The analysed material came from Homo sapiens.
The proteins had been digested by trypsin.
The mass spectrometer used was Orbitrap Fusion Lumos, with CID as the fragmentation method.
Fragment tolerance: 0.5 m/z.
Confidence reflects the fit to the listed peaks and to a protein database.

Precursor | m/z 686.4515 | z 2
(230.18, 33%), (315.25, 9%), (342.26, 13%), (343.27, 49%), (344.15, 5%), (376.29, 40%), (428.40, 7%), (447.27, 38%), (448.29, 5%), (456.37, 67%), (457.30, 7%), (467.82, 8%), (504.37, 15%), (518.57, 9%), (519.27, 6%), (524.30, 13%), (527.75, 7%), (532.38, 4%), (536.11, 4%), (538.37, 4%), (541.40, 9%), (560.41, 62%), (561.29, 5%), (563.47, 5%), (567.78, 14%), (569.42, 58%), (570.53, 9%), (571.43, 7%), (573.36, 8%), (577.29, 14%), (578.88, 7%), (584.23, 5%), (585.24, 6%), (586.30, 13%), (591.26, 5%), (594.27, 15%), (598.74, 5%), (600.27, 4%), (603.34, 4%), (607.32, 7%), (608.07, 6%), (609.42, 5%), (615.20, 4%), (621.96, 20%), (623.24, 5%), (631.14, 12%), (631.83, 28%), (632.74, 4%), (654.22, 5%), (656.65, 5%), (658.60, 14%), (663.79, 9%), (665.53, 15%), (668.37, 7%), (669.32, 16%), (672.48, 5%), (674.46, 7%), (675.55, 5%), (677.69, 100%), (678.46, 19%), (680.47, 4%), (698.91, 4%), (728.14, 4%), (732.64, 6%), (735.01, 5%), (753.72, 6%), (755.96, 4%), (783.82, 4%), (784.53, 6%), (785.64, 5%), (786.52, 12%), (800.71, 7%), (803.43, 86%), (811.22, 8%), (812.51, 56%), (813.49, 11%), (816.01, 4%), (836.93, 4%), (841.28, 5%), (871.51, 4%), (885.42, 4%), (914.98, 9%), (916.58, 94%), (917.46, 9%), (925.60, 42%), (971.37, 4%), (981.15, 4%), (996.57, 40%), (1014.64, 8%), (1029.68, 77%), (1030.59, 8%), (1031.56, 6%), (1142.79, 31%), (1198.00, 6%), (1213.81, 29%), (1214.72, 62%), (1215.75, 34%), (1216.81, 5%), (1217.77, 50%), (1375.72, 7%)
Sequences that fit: {"[TMT6plex]-LLLNELAK[TMT6plex]": 0.98}
PTMs: a TMT 6/10/11-plex tag on the N-terminus and a TMT 6/10/11-plex tag on K8
Error: -1.3 ppm
Explained intensity: 55%
Bond coverage: 6 of 7
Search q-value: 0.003
Ions assigned: y1 at 376.29, y2 at 447.27, y3 at 560.41, y5 at 803.43, y6 at 916.58, y7 at 1029.68, b1 at 343.27, b2 at 456.37, b3 at 569.42, b5 at 812.51, b6 at 925.60, b7 at 996.57, y4-17 at 672.48, y5-17 at 786.52, b4-18 at 665.53, a1 at 315.25, a2 at 428.40, a3 at 541.40, a5 at 784.53, precursor-18(2+) at 677.69, y2 iso1 at 448.29, b2 iso1 at 457.30, y3 iso1 at 561.29, b3 iso1 at 570.53, b5 iso1 at 813.49, y6 iso1 at 917.46, y7 iso1 at 1030.59